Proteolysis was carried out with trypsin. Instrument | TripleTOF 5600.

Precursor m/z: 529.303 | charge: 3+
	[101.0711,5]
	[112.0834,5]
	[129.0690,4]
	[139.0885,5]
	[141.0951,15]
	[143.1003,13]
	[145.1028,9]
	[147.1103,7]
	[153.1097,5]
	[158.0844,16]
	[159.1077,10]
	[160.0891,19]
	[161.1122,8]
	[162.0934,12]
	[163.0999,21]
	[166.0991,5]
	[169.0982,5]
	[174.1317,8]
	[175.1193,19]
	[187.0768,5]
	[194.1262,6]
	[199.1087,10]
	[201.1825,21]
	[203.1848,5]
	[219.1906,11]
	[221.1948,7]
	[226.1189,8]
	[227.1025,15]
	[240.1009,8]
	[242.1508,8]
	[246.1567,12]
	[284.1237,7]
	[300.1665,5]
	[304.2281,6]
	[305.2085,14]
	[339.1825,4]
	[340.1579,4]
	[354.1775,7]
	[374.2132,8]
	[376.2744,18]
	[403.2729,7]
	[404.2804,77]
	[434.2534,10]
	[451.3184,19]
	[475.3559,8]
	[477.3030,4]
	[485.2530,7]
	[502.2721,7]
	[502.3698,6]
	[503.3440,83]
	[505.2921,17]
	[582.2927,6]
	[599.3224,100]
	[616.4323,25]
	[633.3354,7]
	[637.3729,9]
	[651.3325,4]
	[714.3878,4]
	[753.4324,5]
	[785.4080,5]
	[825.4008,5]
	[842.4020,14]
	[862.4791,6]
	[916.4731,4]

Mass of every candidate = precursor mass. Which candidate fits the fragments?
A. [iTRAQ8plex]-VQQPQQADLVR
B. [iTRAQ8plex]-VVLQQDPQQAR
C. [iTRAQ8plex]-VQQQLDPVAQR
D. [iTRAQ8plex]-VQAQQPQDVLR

Option B, [iTRAQ8plex]-VVLQQDPQQAR. How many b and y ions does each candidate match? 2 for A, 10 for B, 3 for C and 2 for D.

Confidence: almost certain, 99%
Marked peaks: 599.3224 -> y5, 503.3440 -> b2, 404.2804 -> b1, 616.4323 -> b3, 175.1193 -> y1, 842.4020 -> y7, 246.1567 -> y2, 475.3559 -> a2, 226.1189 -> PQ internal, 374.2132 -> y3, 242.1508 -> LQ internal, 502.2721 -> y4, 485.2530 -> y4-NH3, 354.1775 -> PQQ internal, 582.2927 -> y5-NH3, 101.0711 -> immonium Q, 300.1665 -> y5^2